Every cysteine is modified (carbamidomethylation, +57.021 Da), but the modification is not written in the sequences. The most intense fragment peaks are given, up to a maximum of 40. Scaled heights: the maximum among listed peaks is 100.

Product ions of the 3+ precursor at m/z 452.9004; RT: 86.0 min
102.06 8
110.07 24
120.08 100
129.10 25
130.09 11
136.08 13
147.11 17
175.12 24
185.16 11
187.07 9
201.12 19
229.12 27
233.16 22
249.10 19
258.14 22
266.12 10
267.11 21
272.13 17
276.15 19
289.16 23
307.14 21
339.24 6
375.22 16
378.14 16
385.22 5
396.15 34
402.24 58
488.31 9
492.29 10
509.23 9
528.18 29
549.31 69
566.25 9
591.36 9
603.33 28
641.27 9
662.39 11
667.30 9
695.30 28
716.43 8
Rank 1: DM[Oxidation]HQILDLVEK
Chance of being right: 0.99
Calculated monoisotopic mass: 1355.6755 Da | Backbone bonds with an ion: 7 of 10 | Neutral mass: 1355.679 Da | Stretches of unproven order: D1-Q4
Peak identities:
102.06 imm. E
110.07 imm. H
129.10 y(1)-H2O
130.09 y(1)-NH3
147.11 y(1)
258.14 y(2)-H2O
276.15 y(2)
375.22 y(3)
488.31 y(4)
492.29 int. HQIL
528.18 b(4)
603.33 y(5)
641.27 b(5)
716.43 y(6)

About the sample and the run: The analysed material came from Mytilus edulis. Experimental condition: material: digestive gland mitochondria; extract: phosphoprotein enrichment; treatment: normoxic control. Digestion protease: trypsin. Instrument: Q Exactive.